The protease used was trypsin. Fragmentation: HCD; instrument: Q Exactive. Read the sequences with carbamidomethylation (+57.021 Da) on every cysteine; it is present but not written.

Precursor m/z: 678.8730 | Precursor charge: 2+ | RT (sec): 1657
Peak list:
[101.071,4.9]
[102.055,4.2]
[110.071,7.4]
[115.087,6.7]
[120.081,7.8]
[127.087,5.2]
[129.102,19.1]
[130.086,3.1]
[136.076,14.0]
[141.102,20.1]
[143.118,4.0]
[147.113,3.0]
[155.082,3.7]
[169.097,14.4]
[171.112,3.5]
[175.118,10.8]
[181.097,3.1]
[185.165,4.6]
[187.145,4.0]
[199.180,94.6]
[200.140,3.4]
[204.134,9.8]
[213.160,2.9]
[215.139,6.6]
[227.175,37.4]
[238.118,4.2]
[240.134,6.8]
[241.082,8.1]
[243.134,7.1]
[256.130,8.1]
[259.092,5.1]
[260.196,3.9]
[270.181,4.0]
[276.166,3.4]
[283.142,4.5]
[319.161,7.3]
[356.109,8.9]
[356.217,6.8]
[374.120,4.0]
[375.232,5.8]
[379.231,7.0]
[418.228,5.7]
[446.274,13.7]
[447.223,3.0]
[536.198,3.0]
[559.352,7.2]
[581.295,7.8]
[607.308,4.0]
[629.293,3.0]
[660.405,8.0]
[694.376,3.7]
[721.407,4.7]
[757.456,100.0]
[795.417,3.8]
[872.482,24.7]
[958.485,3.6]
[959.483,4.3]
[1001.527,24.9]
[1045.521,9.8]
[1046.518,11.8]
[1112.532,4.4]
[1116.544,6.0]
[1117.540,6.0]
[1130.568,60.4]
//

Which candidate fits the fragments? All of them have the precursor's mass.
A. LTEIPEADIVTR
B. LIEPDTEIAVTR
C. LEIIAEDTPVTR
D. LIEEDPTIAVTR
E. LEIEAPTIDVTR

The answer is LIEEDPTIAVTR, option D. b and y ions matched: 4 for A, 9 for B, 6 for C, 13 for D and 7 for E.

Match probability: 99%
Peak identities: Imm-E (102.055) | AV-CO internal (143.118) | AV internal (171.112) | y1 (175.118) | TI-CO internal (187.145) | a2 (199.180) | TI internal (215.139) | b2 (227.175) | EE-H2O internal (241.082) | IE internal (243.134) | EE internal (259.092) | y2 (276.166) | EED-H2O internal (356.109) | b3 (356.217) | EED internal (374.120) | y3 (375.232) | y7^2+ (379.231) | y4 (446.274) | y5 (559.352) | y6 (660.405) | y7 (757.456) | y8 (872.482) | y9 (1001.527) | y10 (1130.568)